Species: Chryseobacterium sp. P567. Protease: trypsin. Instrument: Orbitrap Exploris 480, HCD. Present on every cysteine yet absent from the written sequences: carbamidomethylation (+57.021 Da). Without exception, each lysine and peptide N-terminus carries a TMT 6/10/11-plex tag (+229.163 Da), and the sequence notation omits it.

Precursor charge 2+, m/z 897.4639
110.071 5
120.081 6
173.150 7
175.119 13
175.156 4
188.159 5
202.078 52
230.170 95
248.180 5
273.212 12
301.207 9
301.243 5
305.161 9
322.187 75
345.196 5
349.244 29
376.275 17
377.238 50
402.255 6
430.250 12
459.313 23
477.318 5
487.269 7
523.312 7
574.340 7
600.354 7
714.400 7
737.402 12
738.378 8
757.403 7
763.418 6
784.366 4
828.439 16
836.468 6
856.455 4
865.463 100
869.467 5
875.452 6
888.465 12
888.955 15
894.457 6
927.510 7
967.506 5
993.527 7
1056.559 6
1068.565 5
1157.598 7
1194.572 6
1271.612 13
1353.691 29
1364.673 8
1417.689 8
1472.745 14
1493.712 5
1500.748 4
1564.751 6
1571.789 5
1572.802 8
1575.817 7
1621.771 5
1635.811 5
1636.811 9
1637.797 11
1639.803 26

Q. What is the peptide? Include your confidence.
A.
1. AEGLNNVETLSDFR, probability 0.99

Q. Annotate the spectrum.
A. 175.119 (y1) | 322.187 (y2) | 738.378 (y6) | 1194.572 (y10) | 1364.673 (y12) | 1493.712 (y13) | 301.207 (b1) | 430.250 (b2) | 487.269 (b3) | 600.354 (b4) | 714.400 (b5) | 828.439 (b6) | 927.510 (b7) | 1056.559 (b8) | 1157.598 (b9) | 1472.745 (b12) | 305.161 (y2-NH3) | 273.212 (a1) | 402.255 (a2) | 888.465 (precursor-H2O++) | 888.955 (precursor-NH3++) | 120.081 (Imm-F) | 230.170 (tag ion)

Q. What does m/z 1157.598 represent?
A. The peak at m/z 1157.598 belongs to b9, i.e. the first 9 residues (AEGLNNVET), charge 1+.

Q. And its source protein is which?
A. Thiol peroxidase (tpx, A0A0N1KT29, Chryseobacterium indologenes), residues 97 to 110; the same sequence is also encoded elsewhere (other genes: 1).

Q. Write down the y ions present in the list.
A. y1, y2, y6, y10, y12 and y13.

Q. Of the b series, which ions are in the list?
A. b1, b2, b3, b4, b5, b6, b7, b8, b9 and b12.